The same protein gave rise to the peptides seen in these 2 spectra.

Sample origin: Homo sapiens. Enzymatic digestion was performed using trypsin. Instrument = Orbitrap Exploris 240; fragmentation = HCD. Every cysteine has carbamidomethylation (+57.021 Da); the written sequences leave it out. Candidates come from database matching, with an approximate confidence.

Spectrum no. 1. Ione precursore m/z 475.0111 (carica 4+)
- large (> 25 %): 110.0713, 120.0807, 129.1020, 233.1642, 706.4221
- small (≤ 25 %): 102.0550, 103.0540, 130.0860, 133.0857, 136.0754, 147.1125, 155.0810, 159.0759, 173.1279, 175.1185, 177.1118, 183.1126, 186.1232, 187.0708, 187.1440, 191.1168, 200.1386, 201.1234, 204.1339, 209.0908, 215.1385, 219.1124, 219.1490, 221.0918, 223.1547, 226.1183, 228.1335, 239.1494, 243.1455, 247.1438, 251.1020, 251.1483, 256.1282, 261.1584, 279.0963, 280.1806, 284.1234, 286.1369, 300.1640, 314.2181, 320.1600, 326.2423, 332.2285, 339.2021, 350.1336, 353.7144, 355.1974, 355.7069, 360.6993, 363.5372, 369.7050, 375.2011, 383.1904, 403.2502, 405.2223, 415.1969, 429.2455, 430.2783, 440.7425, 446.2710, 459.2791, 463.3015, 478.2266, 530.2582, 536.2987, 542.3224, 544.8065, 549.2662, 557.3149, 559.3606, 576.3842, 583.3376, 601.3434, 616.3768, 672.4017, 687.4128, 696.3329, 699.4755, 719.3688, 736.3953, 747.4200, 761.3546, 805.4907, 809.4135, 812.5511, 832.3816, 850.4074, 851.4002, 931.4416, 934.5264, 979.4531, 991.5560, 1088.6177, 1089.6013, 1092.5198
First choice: LFAKYGEPGEVFINKGK - 99%
Peak identities: 102.06: imm E | 120.08: imm F | 129.10: y_1-H2O | 130.09: y_1-NH3 | 136.08: imm Y | 147.11: y_1 | 155.08: internal PG | 159.08: internal GE-CO | 186.12: y_2-H2O | 187.07: internal GE | 191.12: internal FA-CO | 200.14: internal AK | 204.13: y_2 | 219.11: internal FA | 219.15: internal VF-CO | 221.09: internal YG | 228.13: internal IN | 233.16: a_2 | 243.15: b_2-H2O | 247.14: internal VF | 261.16: b_2 | 280.18: y_5(2+) | 284.12: internal GEP | 286.14: internal GEV | 300.16: internal NKG | 314.22: y_3-H2O | 332.23: y_3 | 350.13: internal YGE | 353.71: y_6(2+) | 363.54: y_10(3+) | 375.20: internal FIN | 383.19: internal PGEV | 403.25: y_7(2+) | 429.25: y_4-NH3 | 446.27: y_4 | 478.23: internal KYGE | 530.26: internal PGEVF | 536.30: y_10-NH3(2+) | 542.32: y_5-NH3 | 544.81: y_10(2+) | 559.36: y_5 | 706.42: y_6 | 719.37: y_13(2+) | 805.49: y_7 | 809.41: b_7 | 934.53: y_8 | 991.56: y_9

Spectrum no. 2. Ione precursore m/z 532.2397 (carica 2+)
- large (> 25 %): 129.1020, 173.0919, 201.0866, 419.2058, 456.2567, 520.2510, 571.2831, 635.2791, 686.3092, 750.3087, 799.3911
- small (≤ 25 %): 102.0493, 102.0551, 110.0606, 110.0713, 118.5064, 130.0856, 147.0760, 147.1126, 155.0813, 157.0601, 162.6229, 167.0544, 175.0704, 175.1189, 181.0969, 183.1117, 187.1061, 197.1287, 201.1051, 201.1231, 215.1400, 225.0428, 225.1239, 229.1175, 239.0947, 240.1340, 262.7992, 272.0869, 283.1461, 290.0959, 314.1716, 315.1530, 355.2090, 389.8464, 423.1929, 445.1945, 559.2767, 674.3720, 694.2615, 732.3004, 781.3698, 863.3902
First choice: AELDDTPM[+15.9949]R - 99%
Peak identities: 102.06: imm E | 173.09: a_2 | 175.12: y_1 | 201.09: b_2 | 201.12: internal LD-CO | 229.12: internal LD | 314.17: b_3 | 355.21: y_3-CH4SO | 419.21: y_3 | 423.19: y_7-H2O(2+) | 445.19: internal LDDT | 456.26: y_4-CH4SO | 520.25: y_4 | 571.28: y_5-CH4SO | 635.28: y_5 | 686.31: y_6-CH4SO | 732.30: y_6-H2O | 750.31: y_6 | 799.39: y_7-CH4SO | 863.39: y_7

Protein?
Splicing factor, proline- and glutamine-rich (SFPQ, P23246).

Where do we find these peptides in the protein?
LFAKYGEPGEVFINKGK (316-332), AELDDTPMR (350-358).

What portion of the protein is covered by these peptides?
Sequence coverage: 26/707 residues, 4%.